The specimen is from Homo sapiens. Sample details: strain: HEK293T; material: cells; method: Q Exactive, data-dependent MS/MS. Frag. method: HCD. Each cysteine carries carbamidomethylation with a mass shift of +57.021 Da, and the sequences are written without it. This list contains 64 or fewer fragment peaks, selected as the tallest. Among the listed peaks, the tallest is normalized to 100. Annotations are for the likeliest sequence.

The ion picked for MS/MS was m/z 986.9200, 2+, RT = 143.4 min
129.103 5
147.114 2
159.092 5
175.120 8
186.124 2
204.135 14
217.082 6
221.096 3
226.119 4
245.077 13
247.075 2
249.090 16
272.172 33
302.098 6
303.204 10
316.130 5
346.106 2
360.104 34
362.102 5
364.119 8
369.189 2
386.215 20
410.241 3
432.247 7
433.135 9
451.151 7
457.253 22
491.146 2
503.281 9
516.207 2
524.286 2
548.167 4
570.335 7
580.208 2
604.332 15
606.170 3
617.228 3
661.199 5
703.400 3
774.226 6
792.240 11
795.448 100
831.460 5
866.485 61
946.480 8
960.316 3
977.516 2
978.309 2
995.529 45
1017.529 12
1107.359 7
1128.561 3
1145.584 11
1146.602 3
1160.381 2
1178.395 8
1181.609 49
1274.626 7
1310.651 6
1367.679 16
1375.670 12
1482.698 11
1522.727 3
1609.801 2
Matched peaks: 175.120 y1 +R, 272.172 y2 +P, 386.215 y3 +N, 457.253 y4 +A, 570.335 y5 +I, 795.448 y7 +PQ, 866.485 y8 +A, 995.529 y9 +E, 1181.609 y10 +W, 1310.651 y11 +E, 1367.679 y12 +G, 1482.698 y13 +D, 245.077 b2 +DE, 360.104 b3 +D, 491.146 b4 +M, 606.170 b5 +D, 792.240 b7 +GE, 978.309 b8 +W, 1107.359 b9 +E, 1178.395 b10 +A, 369.189 y3-NH3, 977.516 y9-H2O, 774.226 b7-H2O, 1160.381 b10-H2O, 217.082 a2, 226.119 int(PQ), 247.075 int(DM), 302.098 int(DGE), 316.130 int(EW), 362.102 int(DMD), 410.241 int(APQI), 516.207 int(EWEA), 524.286 int(PQIAN), 159.092 imm. W
Best match: DEDMDGEWEAPQIANPR (0.99)
Elemental formula: C82H121N23O32S
Error: -0.7 ppm
Intensity explained: 72%
Source protein: Calnexin (CANX, P27824)
Residues: 343-359
Protein's organism: Homo sapiens
Order not shown by the fragments: D1-E2, P11-Q12